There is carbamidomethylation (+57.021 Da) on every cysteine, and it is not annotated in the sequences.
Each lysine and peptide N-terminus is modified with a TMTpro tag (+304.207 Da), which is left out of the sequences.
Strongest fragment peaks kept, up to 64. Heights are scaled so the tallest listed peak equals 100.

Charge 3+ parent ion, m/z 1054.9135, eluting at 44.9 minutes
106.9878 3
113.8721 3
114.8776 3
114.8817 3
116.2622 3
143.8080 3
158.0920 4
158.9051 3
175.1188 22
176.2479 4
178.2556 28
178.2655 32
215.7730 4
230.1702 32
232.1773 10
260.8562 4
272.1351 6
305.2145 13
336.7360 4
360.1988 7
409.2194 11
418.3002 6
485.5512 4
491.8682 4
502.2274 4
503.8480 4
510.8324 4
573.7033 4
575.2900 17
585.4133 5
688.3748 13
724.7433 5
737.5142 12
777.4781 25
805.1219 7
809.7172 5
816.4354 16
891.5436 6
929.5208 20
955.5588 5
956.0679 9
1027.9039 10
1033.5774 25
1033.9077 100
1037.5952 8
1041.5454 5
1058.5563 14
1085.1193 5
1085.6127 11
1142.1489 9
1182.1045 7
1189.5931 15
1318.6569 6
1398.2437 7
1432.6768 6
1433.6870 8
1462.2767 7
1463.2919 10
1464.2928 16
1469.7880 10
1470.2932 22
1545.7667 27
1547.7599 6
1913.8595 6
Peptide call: KKM[Oxidation]EGDLNEMEIQLSQANR, 0.99
Modifications: oxidation on M3
Formula: C115[13C]21H231N31[15N]6O43S2
Calculated monoisotopic mass: 3161.6995 Da
Intensity explained: 34%
Observed mass: 3161.719 Da
Labelled peaks:
mz,ion
158.0920,y1-NH3
175.1188,y1
272.1351,y2-NH3
305.2145,tag ion
360.1988,y3
575.2900,y5
585.4133,b2^2
688.3748,y6
737.5142,b1
816.4354,y7
929.5208,y8
1033.5774,parent-CH4SO^3
1041.5454,y9-NH3
1058.5563,y9
1189.5931,y10
1318.6569,y11
1432.6768,y12
1433.6870,y12 iso1
1545.7667,y13

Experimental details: Derived from Mus musculus. The sample: material: heart. Proteolysis: trypsin. The mass spectrometer used was Orbitrap Fusion Lumos, with HCD as the fragmentation method.